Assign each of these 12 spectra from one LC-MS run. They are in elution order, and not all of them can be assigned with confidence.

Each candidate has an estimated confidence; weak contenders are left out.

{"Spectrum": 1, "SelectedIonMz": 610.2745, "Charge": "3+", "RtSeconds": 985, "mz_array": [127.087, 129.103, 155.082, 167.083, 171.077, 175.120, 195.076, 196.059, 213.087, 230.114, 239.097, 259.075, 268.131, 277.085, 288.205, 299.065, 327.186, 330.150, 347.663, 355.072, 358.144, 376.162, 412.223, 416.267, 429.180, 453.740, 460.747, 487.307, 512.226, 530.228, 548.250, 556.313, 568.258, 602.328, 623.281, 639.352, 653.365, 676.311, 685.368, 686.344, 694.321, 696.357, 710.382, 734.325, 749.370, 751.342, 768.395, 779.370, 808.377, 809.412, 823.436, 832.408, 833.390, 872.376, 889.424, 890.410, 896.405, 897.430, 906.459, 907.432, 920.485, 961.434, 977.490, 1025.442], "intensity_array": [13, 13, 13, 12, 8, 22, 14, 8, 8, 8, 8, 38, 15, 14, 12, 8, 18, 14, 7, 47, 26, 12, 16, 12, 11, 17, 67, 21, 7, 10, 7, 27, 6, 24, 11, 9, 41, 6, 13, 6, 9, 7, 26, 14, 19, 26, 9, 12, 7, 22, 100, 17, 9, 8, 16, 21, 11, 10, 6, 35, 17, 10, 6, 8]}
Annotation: 175.12 y1 | 288.21 y2 | 416.27 y3 | 487.31 y4 | 602.33 y5 | 896.41 y7 | 1025.44 y8 | 277.09 b2 | 376.16 b3 | 548.25 b5 | 676.31 b6 | 568.26 y9-H2O 2+ | 213.09 b2-CH4SO | 259.08 b2-H2O | 358.14 b3-H2O | 429.18 b4-H2O | 530.23 b5-H2O
Hits: {"EM(ox)VATQQEMM(diox)DAQLR": "possible, 45%", "EM(ox)VATQQEM(diox)MDAQLR": "possible, 45%"}

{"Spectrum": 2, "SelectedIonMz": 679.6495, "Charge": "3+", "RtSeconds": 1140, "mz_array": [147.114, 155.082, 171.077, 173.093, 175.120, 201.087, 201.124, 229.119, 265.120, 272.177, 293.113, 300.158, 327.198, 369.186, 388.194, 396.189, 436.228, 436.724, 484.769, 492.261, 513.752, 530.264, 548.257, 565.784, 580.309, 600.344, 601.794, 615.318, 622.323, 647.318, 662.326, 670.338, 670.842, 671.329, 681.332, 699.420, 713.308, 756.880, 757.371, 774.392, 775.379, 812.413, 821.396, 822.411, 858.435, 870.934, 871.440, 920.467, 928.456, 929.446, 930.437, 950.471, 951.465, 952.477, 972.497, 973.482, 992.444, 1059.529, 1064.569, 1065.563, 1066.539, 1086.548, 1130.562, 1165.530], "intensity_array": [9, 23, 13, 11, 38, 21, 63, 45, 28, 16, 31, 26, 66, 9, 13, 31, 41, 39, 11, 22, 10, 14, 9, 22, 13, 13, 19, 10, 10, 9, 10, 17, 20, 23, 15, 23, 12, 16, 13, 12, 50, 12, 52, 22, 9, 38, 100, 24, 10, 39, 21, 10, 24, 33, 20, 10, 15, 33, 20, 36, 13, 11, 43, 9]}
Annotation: 175.12 y1 | 492.26 y4 | 775.38 y7 | 388.19 y7 2+ | 436.72 y8 2+ | 929.45 y9 | 155.08 b2 | 396.19 b5 | 757.37 y7-H2O | 548.26 b7-H2O
Hits: {"GPP(ox)GAP(ox)GEMGPQGPPGEP(ox)GFR": "unlikely, 25%"}

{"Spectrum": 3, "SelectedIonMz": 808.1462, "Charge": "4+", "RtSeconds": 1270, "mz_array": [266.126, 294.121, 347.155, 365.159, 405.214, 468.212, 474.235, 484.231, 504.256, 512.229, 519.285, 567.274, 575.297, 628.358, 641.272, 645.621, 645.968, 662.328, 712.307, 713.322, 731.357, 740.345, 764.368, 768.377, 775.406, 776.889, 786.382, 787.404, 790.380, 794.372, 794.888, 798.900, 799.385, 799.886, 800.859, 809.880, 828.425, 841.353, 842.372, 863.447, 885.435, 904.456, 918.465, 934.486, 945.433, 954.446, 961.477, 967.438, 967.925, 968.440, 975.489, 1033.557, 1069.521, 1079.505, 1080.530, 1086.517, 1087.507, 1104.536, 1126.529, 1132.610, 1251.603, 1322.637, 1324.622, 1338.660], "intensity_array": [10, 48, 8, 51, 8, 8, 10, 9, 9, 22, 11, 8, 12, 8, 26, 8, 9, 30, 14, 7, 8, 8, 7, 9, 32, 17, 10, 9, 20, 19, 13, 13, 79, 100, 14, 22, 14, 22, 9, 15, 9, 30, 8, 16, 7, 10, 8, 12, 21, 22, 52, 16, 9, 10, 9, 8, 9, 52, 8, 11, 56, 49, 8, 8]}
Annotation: 474.24 y4 | 731.36 y7 | 828.43 y8 | 885.44 y9 | 1069.52 y11 | 1126.53 y12 | 1324.62 y29 2+ | 954.45 y10-H2O
Hits: {"GPSGP(ox)P(ox)GPDGNKGEP(ox)GVVGAVGTAGPSGPSGLP(ox)GER": "unlikely, 10%", "GP(ox)SGPP(ox)GPDGNKGEP(ox)GVVGAVGTAGPSGPSGLP(ox)GER": "unlikely, 10%", "GPSGPP(ox)GP(ox)DGNKGEP(ox)GVVGAVGTAGPSGPSGLP(ox)GER": "unlikely, 10%"}

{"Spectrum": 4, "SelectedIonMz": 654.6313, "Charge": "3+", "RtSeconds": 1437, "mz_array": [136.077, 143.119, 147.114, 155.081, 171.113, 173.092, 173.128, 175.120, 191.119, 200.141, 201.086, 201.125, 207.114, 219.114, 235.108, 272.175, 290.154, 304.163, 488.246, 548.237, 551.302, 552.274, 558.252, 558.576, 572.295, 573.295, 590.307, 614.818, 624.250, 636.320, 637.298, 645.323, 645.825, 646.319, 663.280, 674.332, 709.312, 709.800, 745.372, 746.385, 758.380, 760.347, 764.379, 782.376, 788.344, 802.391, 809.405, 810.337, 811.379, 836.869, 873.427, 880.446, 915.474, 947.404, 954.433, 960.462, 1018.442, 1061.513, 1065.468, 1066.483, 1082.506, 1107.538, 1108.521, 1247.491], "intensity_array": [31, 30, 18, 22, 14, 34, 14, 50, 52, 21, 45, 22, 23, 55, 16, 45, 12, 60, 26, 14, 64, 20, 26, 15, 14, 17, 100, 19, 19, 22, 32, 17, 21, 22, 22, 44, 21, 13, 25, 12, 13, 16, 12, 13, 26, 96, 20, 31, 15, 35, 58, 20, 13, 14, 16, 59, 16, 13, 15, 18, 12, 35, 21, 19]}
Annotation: 175.12 y1 | 304.16 y2 | 548.24 y4 | 810.34 y6 | 947.40 y7 | 1018.44 y8 | 1247.49 y11 | 624.25 y11 2+ | 709.31 y13 2+ | 788.34 y15 2+ | 836.87 y16 2+ | 558.25 y16 3+ | 219.11 b2 | 290.15 b3 | 191.12 a2
Hits: {"AFAPGTGLGGDAHFDEDER": "confident, 99%"}

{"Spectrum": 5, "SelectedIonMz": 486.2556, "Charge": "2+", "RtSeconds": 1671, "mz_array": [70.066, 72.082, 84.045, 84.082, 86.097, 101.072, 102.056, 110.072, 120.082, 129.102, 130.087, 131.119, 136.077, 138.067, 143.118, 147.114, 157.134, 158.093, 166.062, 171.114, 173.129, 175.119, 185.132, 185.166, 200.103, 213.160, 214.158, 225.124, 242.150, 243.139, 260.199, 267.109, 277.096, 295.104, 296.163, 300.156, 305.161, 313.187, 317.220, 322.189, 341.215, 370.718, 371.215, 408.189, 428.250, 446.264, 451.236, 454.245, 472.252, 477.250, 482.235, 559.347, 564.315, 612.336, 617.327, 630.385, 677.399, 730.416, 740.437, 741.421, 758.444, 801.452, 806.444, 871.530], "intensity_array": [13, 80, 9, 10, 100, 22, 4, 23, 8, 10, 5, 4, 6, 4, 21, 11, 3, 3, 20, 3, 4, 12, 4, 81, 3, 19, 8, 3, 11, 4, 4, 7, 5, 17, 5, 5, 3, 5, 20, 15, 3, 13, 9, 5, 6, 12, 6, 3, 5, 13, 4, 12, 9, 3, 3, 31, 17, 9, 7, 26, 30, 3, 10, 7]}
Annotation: 175.12 y1 | 322.19 y2 | 451.24 y3 | 564.32 y4 | 677.40 y5 | 806.44 y6 | 166.06 b1 | 295.10 b2 | 408.19 b3 | 158.09 y1-NH3 | 305.16 y2-NH3 | 277.10 b2-H2O | 138.07 a1 | 267.11 a2 | 477.25 parent-H2O 2+ | 84.05 immonium E-H2O | 86.10 immonium L/I | 102.06 immonium E | 110.07 immonium H | 120.08 immonium F
Hits: {"(fo)-HELIEFR": "probable, 90%"}

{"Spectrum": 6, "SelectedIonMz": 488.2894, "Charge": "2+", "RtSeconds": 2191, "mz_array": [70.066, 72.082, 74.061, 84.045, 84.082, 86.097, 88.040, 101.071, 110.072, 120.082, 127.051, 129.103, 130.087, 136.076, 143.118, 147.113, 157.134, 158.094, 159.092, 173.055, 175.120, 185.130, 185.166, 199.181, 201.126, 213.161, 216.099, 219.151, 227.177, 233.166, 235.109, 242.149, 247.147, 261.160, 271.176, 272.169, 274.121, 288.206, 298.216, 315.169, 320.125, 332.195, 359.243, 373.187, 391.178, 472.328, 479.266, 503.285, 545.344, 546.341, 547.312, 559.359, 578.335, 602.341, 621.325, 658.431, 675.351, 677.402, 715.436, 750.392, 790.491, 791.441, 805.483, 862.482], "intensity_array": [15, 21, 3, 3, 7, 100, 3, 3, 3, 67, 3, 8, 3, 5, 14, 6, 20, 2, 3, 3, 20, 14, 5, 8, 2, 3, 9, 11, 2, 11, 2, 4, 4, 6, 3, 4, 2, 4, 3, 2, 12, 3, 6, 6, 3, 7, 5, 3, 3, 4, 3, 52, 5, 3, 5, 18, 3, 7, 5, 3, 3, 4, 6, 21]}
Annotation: 175.12 y1 | 677.40 y5 | 791.44 y6 | 862.48 y7 | 185.13 b2 | 158.09 y1-NH3 | 157.13 a2 | 271.18 a3 | 199.18 int(IL-CO) | 227.18 int(IL) | 233.17 int(LF-CO) | 261.16 int(LF) | 503.29 int(ILFT(fo)) | 86.10 immonium L/I | 120.08 immonium F
Hits: {"LANILFT(fo)R": "possible, 40%", "LVAAFGELR": "unlikely, 15%"}

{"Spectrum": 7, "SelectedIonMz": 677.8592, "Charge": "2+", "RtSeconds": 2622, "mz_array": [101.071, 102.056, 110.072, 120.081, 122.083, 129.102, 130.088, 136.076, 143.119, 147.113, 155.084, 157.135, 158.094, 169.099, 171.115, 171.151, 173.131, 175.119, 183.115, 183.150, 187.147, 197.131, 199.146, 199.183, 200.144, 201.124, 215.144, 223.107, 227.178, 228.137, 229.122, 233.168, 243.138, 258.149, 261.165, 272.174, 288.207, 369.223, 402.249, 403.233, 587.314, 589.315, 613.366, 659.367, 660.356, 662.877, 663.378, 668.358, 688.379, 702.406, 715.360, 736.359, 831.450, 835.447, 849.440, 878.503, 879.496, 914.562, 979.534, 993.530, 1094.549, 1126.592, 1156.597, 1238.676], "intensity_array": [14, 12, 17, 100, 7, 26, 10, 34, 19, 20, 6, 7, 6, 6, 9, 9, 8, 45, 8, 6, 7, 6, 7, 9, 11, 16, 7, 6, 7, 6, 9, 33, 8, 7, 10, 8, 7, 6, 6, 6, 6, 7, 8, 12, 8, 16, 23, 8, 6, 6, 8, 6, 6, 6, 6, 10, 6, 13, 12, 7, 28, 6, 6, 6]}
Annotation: 175.12 y1 | 403.23 y3 | 663.38 y5 | 979.53 y8 | 1094.55 y9 | 261.17 b2 | 158.09 y1-NH3 | 233.17 a2 | 101.07 immonium Q | 120.08 immonium F
Hits: {"FIDTSQFILN(deam)R": "probable, 95%"}

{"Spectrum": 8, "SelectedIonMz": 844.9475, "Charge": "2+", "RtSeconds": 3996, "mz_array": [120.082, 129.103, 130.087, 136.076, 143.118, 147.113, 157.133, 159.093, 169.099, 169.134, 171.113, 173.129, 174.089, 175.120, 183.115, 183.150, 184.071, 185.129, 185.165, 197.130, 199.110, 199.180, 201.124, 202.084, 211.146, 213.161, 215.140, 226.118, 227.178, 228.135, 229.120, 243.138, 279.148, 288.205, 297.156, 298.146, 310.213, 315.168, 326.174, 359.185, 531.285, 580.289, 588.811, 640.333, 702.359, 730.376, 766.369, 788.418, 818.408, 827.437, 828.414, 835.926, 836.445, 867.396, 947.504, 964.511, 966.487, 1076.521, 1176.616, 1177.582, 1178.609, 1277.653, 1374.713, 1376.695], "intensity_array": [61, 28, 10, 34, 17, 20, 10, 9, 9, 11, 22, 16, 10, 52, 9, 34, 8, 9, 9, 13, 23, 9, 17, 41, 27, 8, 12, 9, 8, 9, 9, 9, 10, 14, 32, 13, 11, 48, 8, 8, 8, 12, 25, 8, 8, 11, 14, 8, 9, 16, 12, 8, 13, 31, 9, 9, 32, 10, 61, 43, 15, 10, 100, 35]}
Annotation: 175.12 y1 | 766.37 y5 | 966.49 y7 | 1176.62 y9 | 588.81 y9 2+ | 1277.65 y10 | 1374.71 y11 | 202.08 b2 | 315.17 b3 | 531.29 y8-H2O 2+ | 184.07 b2-H2O | 297.16 b3-H2O | 298.15 b3-NH3 | 174.09 a2 | 835.93 parent-H2O 2+ | 171.11 int(PT-CO) | 173.13 int(SL-CO) | 183.12 int(SL-H2O) | 183.15 int(LP-CO) | 185.17 int(IV-CO) | 199.11 int(PT) | 201.12 int(SL) | 211.15 int(LP) | 213.16 int(IV) | 310.21 int(PIV) | 159.09 immonium W
Hits: {"NSLPTPIVTWLM(diox)ER": "likely, 80%", "NSLPTPIVTW(diox)LMER": "unlikely, 10%"}

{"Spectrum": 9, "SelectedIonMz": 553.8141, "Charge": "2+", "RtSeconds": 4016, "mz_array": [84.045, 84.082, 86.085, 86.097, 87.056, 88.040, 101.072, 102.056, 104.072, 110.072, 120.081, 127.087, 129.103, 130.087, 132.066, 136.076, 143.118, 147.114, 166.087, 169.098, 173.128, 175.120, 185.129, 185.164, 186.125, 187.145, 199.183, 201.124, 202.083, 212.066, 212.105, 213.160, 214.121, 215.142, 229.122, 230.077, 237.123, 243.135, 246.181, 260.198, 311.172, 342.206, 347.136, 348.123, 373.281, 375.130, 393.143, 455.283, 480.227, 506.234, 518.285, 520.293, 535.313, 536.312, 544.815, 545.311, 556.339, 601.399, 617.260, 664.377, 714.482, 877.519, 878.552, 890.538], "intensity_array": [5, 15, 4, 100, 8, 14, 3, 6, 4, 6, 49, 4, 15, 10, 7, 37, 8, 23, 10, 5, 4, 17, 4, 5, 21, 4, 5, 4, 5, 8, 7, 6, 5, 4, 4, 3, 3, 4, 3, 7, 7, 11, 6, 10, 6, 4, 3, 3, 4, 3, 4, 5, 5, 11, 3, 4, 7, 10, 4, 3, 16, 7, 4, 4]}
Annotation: 147.11 y1 | 260.20 y2 | 373.28 y3 | 601.40 y5 | 714.48 y6 | 230.08 b2 | 393.14 b3 | 506.23 b4 | 129.10 y1-H2O | 130.09 y1-NH3 | 212.07 b2-H2O | 375.13 b3-H2O | 617.26 b5-H2O | 202.08 a2 | 544.82 parent-H2O 2+ | 342.21 int(LEV) | 84.05 immonium E-H2O | 84.08 immonium K-NH3 | 86.10 immonium L/I | 87.06 immonium N | 102.06 immonium E | 136.08 immonium Y
Hits: {"(fo)-NSYLEVLLK": "probable, 85%"}

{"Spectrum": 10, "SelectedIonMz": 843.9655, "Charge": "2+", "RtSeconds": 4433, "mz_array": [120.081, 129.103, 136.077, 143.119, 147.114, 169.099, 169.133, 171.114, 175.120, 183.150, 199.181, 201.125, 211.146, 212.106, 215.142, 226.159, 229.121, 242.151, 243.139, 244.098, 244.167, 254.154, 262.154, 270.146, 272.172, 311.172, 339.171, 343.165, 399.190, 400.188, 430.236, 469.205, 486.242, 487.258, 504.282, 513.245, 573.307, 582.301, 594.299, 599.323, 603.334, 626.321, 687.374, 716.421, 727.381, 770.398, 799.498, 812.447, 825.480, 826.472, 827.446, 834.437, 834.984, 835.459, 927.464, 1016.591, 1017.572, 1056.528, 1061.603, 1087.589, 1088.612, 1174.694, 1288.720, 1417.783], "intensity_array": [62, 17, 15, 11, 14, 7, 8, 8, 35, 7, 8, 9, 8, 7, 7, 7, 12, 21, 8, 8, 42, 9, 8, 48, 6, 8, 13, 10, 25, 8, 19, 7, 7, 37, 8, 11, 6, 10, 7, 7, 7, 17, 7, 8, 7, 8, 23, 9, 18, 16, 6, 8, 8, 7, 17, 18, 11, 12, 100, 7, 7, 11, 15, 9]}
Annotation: 175.12 y1 | 262.15 y2 | 504.28 y4 | 716.42 y6 | 1061.60 y9 | 1174.69 y10 | 1288.72 y11 | 1417.78 y12 | 270.15 b3 | 399.19 b4 | 626.32 b6 | 487.26 y4-NH3 | 242.15 a3 | 835.46 parent-NH3 2+ | 143.12 int(AV-CO) | 171.11 int(AV) | 183.15 int(LP-CO) | 201.13 int(LS) | 211.15 int(LP) | 229.12 int(VE) | 343.17 int(VEN) | 687.37 int(PTFLVE) | 120.08 immonium F
Hits: {"(fo)-AAVENLPTFLVELSR": "likely, 80%"}

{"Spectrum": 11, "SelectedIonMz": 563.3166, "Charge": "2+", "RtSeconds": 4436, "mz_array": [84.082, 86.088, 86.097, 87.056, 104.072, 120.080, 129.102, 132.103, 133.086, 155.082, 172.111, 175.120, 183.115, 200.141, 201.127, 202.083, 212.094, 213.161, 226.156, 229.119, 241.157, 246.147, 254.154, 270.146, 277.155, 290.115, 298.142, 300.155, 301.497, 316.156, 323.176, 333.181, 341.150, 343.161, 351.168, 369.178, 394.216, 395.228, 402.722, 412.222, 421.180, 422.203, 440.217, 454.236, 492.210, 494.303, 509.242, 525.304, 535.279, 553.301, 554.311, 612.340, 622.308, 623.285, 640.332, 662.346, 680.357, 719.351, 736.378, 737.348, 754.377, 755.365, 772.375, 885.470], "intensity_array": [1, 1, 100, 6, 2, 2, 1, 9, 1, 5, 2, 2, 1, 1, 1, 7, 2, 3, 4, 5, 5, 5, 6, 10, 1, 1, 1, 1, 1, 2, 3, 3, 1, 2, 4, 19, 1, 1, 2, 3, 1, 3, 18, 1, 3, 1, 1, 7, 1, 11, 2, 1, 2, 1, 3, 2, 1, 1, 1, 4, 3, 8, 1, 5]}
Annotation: 132.10 y1 | 246.15 y2 | 333.18 y3 | 885.47 y9 | 241.16 b2 | 395.23 b4 | 494.30 b5 | 680.36 b7 | 229.12 y2-NH3 | 316.16 y3-NH3 | 662.35 b7-H2O | 213.16 a2 | 554.31 parent-H2O 2+ | 155.08 int(PG) | 183.12 int(LS-H2O) | 201.13 int(LS) | 202.08 int(SN) | 254.15 int(PGV) | 300.16 int(DAL) | 343.16 int(GVDA) | 369.18 int(PGVD) | 440.22 int(PGVDA) | 553.30 int(PGVDAL) | 86.10 immonium L/I | 87.06 immonium N
Hits: {"(fo)-VLPGVDALSNI": "probable, 90%"}

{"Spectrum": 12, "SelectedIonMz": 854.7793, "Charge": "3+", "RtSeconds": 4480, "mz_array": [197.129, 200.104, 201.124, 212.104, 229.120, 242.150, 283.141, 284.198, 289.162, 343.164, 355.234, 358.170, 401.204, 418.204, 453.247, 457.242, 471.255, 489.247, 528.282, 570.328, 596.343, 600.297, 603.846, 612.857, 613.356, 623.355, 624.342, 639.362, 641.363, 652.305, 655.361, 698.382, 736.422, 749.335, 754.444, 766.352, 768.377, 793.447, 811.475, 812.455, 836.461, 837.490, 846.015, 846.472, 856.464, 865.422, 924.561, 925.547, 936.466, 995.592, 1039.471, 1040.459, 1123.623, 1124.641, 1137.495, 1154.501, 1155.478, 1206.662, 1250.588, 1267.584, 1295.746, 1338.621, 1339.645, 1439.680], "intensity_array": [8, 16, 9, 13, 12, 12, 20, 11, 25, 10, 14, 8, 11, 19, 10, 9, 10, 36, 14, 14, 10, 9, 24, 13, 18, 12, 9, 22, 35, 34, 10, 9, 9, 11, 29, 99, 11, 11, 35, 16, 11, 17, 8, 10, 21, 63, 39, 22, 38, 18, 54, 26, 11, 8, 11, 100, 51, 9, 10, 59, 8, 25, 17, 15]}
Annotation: 289.16 y2 | 418.20 y3 | 489.25 y4 | 652.31 y5 | 766.35 y6 | 865.42 y7 | 936.47 y8 | 1039.47 y9 | 1154.50 y10 | 1267.58 y11 | 1338.62 y12 | 1439.68 y13 | 284.20 b3 | 355.23 b4 | 570.33 b6 | 641.36 b7 | 754.44 b8 | 811.48 b9 | 924.56 b10 | 995.59 b11 | 1295.75 b14 | 749.34 y6-NH3 | 623.36 b7-H2O | 624.34 b7-NH3 | 793.45 b9-H2O | 200.10 int(QA) | 201.12 int(LD-CO) | 229.12 int(LD) | 242.15 int(GIA) | 401.20 int(TALD)
Hits: {"IGIASQALGIAQTALDCAVNYAENR": "confident, 99%"}

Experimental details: Sampled organism(s): Homo sapiens. Conditions of this sample: material: kidney biopsy, formalin-fixed paraffin-embedded; clinical group: focal segmental glomerulosclerosis (children). Peptides were produced with trypsin as the protease. The spectra come from Q Exactive HF, and fragmentation was by HCD.